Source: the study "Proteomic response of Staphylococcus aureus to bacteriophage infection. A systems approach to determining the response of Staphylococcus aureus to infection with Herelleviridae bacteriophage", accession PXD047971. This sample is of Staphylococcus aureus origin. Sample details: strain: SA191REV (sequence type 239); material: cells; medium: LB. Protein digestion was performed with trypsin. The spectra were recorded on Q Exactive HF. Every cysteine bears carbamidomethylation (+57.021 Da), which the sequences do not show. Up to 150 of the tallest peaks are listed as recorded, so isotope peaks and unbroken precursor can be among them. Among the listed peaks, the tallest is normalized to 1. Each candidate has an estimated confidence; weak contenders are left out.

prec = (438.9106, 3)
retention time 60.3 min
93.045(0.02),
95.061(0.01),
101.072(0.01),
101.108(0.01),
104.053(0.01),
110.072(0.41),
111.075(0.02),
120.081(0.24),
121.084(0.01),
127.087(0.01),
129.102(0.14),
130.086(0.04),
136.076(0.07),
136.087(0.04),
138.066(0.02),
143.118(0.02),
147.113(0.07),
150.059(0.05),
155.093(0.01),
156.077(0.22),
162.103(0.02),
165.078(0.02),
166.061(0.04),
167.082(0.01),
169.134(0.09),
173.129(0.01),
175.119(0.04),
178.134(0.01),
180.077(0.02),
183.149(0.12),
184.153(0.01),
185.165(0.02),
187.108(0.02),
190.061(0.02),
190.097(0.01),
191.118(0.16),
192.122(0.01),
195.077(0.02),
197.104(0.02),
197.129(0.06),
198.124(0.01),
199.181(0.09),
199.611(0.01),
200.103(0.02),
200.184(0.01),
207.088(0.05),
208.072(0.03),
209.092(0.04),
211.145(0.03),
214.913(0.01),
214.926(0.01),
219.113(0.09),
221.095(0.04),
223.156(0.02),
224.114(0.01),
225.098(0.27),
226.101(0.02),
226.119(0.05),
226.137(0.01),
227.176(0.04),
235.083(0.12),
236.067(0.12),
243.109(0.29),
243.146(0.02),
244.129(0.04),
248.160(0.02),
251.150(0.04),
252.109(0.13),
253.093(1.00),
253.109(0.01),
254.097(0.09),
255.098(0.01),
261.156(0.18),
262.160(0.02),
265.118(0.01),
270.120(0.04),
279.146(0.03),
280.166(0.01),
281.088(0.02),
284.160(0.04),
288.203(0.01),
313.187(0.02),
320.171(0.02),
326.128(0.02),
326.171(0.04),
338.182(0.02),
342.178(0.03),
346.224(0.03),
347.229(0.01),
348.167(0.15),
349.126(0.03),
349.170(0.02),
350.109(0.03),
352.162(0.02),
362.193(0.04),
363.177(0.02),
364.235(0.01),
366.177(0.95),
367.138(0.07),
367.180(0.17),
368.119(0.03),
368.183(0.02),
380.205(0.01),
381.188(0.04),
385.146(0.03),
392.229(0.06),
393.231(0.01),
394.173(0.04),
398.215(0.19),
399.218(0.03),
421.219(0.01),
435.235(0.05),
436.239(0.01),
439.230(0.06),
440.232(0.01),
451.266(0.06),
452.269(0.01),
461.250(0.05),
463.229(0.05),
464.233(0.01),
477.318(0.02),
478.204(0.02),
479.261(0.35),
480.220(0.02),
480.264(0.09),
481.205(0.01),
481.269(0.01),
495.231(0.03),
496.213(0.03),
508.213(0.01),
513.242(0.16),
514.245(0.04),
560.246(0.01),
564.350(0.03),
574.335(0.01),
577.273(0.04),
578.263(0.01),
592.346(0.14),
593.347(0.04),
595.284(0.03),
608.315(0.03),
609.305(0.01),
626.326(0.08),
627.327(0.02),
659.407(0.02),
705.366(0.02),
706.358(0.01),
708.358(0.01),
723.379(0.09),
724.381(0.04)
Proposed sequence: DHLLLPIDHNK
Certainty: almost certain, 99%
Alternative assignments: none close
Monoisotopic mass: 1313.7092 Da; Precursor error: +0.6 ppm; Intensity explained: 67%; Cleavages seen: 9 of 10; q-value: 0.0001; Precursor neutral mass: 1313.710 Da; Order taken from the database: D1-H2
Peak annotations: Imm-K 101.108; Imm-H 110.072; Imm-H iso1 111.075; y1-H2O 129.102; y1-NH3 130.086; y1 147.113; int(LP-CO) 183.149; int(LP-CO) iso1 184.153; int(LL-CO) 199.181; y3++ 199.611; int(LL-CO) iso1 200.184; int(LP) 211.145; int(HL-CO) 223.156; int(HN-CO) 224.114; a2 225.098; a2 iso1 226.101; int(LL) 227.176; b2-H2O 235.083; y2-H2O 243.146; y2-NH3 244.129; int(HL) 251.150; int(HN) 252.109; b2 253.093; b2 iso1 254.097; b2 iso2 255.098; y2 261.156; y2 iso1 262.160; int(PID) 326.171; a3 338.182; b3-H2O 348.167; b3-H2O iso1 349.170; y6++ 362.193; int(HLL) 364.235; b3 366.177; int(DHN) 367.138; b3 iso1 367.180; b3 iso2 368.183; y3-H2O 380.205; y3-NH3 381.188; y3 398.215; y3 iso1 399.218; a4 451.266; a4 iso1 452.269; b4-H2O 461.250; int(PIDH) 463.229; int(PIDH) iso1 464.233; int(HLLL) 477.318; b4 479.261; int(IDHN) 480.220; b4 iso1 480.264; b4 iso2 481.269; y4-H2O 495.231; y4-NH3 496.213; y4 513.242; y4 iso1 514.245; a5 564.350; b5-H2O 574.335; int(PIDHN) 577.273; b5 592.346; b5 iso1 593.347; y5-H2O 608.315; y5-NH3 609.305; y5 626.326; y5 iso1 627.327; y6-H2O 705.366; y6-NH3 706.358; y6 723.379; y6 iso1 724.381